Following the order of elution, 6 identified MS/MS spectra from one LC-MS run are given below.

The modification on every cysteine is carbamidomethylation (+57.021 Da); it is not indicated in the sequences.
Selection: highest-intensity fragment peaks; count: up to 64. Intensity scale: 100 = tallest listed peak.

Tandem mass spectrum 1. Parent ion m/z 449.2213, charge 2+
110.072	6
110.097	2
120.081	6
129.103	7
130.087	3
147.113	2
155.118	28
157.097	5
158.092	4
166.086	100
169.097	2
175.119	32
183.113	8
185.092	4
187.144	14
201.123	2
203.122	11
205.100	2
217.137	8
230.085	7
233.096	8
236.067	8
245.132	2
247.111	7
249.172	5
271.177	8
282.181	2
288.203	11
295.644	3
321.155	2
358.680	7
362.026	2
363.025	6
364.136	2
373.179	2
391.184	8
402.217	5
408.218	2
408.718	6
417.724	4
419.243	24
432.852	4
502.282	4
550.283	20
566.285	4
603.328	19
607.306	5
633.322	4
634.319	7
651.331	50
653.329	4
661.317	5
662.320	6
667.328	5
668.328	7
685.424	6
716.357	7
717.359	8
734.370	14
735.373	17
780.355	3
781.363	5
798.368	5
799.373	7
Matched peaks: 175.119 y1 +R, 288.203 y2 +I, 419.243 y3 +M, 550.283 y4 +M, 651.331 y5 +T, 798.368 y6 +M[+15.9949], 247.111 b2 +VM[+15.9949], 158.092 y1-NH3, 271.177 y2-NH3, 402.217 y3-NH3, 633.322 y5-H2O, 734.370 y6-CH4SO, 780.355 y6-H2O, 183.113 b2-CH4SO, 364.136 TMM internal
Putative IDs:
* VM[+15.9949]TMMIR (confident)
Modified residues: oxidation on M2
Molecular formula: C36H68N10O10S3
Measured neutral mass: 896.428 Da

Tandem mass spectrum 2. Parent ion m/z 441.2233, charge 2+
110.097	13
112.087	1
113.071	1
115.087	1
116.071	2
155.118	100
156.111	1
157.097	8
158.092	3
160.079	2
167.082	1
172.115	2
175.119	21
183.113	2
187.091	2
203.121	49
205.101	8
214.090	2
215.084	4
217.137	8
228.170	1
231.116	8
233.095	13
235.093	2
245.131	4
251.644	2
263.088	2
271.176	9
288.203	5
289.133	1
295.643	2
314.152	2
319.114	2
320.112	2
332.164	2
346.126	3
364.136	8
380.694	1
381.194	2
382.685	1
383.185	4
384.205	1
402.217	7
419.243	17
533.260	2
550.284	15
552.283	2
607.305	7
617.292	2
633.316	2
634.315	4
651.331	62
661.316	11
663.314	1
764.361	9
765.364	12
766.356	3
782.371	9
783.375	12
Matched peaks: 175.119 y1 +R, 288.203 y2 +I, 419.243 y3 +M, 550.284 y4 +M, 651.331 y5 +T, 782.371 y6 +M, 231.116 b2 +VM, 332.164 b3 +T, 158.092 y1-NH3, 271.176 y2-NH3, 402.217 y3-NH3, 533.260 y4-NH3, 633.316 y5-H2O, 764.361 y6-H2O, 382.685 y6-H2O²⁺, 314.152 b3-H2O, 203.121 a2, 205.101 MT-CO internal, 215.084 MT-H2O internal, 217.137 MI-CO internal, 233.095 MT internal, 235.093 MM-CO internal, 245.131 MI internal, 263.088 MM internal, 346.126 MTM-H2O internal, 364.136 MTM internal, 112.087 immonium R-NH3
Putative IDs:
* VMTMMIR (confident)
Modified residues: none
Molecular formula: C36H68N10O9S3
Measured neutral mass: 880.432 Da

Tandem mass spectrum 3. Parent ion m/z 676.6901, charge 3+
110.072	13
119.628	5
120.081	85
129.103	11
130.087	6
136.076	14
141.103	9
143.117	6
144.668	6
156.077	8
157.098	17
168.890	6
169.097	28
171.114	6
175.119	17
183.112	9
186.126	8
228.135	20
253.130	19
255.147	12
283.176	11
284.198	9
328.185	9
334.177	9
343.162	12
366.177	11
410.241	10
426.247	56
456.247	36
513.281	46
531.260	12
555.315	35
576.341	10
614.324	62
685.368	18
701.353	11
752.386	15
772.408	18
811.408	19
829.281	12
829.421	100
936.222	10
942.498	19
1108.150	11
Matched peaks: 175.119 y1 +R, 426.247 y4 +PGP, 513.281 y5 +S, 614.324 y6 +T, 685.368 y7 +A, 829.421 y9 +GS, 942.498 y10 +L, 157.098 b2 +VG, 228.135 b3 +A, 456.247 b5 +LD, 555.315 b6 +V, 255.147 y2-NH3, 334.177 y7-H2O²⁺, 811.408 y9-H2O, 129.103 a2, 141.103 PA-CO internal, 143.117 LG-CO internal, 169.097 PA internal, 171.114 LG internal, 328.185 LDV internal, 343.162 TSPG internal, 531.260 PASQF internal, 120.081 immonium F
Putative IDs:
* VGALDVPASQFLGSATSPGPR via the M+1 peak (fairly confident)
Modified residues: none
Molecular formula: C89H143N25O29
Measured neutral mass: 2027.048 Da (M+1 peak)

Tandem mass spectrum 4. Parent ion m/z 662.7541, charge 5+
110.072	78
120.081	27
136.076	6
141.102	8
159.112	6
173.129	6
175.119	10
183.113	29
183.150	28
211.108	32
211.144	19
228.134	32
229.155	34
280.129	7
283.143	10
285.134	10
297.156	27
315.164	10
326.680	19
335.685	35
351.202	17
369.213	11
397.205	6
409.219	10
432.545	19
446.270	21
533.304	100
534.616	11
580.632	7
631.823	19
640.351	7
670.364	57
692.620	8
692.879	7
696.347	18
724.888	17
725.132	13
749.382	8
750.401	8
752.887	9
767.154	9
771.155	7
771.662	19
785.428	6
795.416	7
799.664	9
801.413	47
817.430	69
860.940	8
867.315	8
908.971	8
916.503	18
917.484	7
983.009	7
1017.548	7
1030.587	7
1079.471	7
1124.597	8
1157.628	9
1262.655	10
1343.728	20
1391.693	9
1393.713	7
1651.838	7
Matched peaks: 175.119 y1 +R, 446.270 y4 +LAS, 533.304 y5 +S, 670.364 y6 +H, 335.685 y6²⁺, 817.430 y7 +F, 409.219 y7²⁺, 916.503 y8 +V, 1017.548 y9 +T, 1262.655 y12 +GST, 631.823 y12²⁺, 1391.693 y13 +E, 696.347 y13²⁺, 752.887 y14²⁺ +I, 801.413 y15²⁺ +P, 534.616 y15³⁺, 228.134 b2 +LN, 315.164 b3 +S, 326.680 y6-H2O²⁺, 860.940 y16-H2O²⁺, 211.108 b2-NH3, 297.156 b3-H2O, 397.205 b4-NH3, 183.150 PL-CO internal, 211.144 PL internal, 285.134 FH internal, 110.072 immonium H, 120.081 immonium F
Putative IDs:
* LNSVQSSERPLFLVHPIEGSTTVFHSLASR via the M+1 peak (fairly confident)
Modified residues: none
Molecular formula: C147H234N42O45
Measured neutral mass: 3308.734 Da (M+1 peak)

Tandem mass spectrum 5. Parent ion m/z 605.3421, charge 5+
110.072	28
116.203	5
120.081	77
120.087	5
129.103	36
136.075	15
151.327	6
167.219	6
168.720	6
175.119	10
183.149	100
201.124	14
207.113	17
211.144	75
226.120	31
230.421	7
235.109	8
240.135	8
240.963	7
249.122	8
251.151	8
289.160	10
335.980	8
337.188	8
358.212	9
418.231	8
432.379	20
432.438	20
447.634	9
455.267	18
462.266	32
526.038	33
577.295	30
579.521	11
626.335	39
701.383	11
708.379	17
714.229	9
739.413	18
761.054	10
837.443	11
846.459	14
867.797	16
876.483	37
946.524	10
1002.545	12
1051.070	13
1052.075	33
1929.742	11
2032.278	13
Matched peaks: 175.119 y1 +R, 289.160 y2 +N, 626.335 y5 +SHL, 739.413 y6 +L, 876.483 y7 +H, 708.379 y12²⁺, 1002.545 y17²⁺, 1051.070 y18²⁺ +P, 867.797 y22³⁺, 211.144 b2 +IP, 837.443 y14-NH3²⁺, 183.149 a2, 201.124 LS internal, 226.120 PQ internal, 251.151 LH internal, 358.212 PLF internal, 455.267 PPLF internal, 110.072 immonium H, 120.081 immonium F
Putative IDs:
* IPPLFPQKPLSLFQTSHTLHLSHLNR via the M+1 peak (fairly confident)
Modified residues: none
Molecular formula: C141H221N39O35
Measured neutral mass: 3021.674 Da (M+1 peak)

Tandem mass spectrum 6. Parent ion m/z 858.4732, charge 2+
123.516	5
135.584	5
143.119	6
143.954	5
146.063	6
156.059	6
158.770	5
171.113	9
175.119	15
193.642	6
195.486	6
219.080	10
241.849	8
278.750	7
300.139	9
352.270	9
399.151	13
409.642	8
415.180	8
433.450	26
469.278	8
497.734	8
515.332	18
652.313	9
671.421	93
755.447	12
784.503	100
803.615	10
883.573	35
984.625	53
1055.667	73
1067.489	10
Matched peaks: 175.119 y1 +R, 515.332 y4 +NLI, 671.421 y6 +GV, 784.503 y7 +I, 883.573 y8 +V, 984.625 y9 +T, 1055.667 y10 +A, 219.080 b2 +MS, 300.139 b3-H2O, 143.119 IG-CO internal, 171.113 IG internal, 415.180 DN[+0.9840]LA internal
Putative IDs:
* MSVDN[+0.9840]LATVIGVNLIR (fairly confident)
Modified residues: deamidation on N5
Molecular formula: C74H130N20O24S
Measured neutral mass: 1714.932 Da

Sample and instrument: Sampled organism(s): Homo sapiens. Proteolysis was carried out with trypsin. Acquired with HCD fragmentation.